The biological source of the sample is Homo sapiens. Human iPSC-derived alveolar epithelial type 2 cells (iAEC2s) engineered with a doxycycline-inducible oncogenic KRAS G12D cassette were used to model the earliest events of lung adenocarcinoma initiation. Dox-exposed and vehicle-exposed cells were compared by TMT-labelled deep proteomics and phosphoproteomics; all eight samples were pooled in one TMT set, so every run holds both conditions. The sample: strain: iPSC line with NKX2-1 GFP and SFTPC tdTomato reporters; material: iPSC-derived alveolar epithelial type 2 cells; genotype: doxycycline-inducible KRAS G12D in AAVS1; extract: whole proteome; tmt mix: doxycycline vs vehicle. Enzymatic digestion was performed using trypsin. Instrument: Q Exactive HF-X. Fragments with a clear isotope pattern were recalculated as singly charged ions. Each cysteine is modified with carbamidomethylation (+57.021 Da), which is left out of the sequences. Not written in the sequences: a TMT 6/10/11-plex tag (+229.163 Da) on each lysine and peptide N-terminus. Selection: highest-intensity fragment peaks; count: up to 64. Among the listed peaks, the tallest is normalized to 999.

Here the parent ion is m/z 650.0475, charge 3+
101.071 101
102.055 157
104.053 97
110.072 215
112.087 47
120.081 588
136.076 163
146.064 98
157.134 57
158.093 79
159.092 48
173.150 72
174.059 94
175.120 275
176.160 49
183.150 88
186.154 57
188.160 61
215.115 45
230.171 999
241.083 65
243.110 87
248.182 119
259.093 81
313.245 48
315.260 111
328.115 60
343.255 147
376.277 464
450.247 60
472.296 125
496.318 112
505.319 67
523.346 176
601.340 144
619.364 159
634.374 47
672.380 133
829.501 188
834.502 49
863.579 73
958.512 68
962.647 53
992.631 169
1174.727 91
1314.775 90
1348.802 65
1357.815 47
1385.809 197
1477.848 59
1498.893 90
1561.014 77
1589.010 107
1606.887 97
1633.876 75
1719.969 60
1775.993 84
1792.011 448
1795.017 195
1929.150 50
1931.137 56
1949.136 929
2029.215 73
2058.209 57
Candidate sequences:
1. IEEALGDKAIFAGR (firm, 99%)
Mods: only the fixed ones
Formula: C82[13C]8H148N20[15N]2O25
Precursor error: +0.6 ppm
Intensity explained: 38%
Cleavages seen: 9 of 13
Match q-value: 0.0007
Protein's organism: Homo sapiens
Observed mass: 1947.121 Da
Residues whose order the peaks leave open: L5-D7, F11-G13
Matched peaks:
102.055  imm(E)
112.087  imm(R-17)
120.081  imm(F)
158.093  y1-17
175.120  y1
215.115  y2-17
230.171  cleaved tag
315.260  a1
343.255  b1
450.247  y4
472.296  b2
496.318  y7^2
601.340  b3
634.374  y6
672.380  b4
1314.775  b8
1357.815  a9
1385.809  b9
1498.893  b10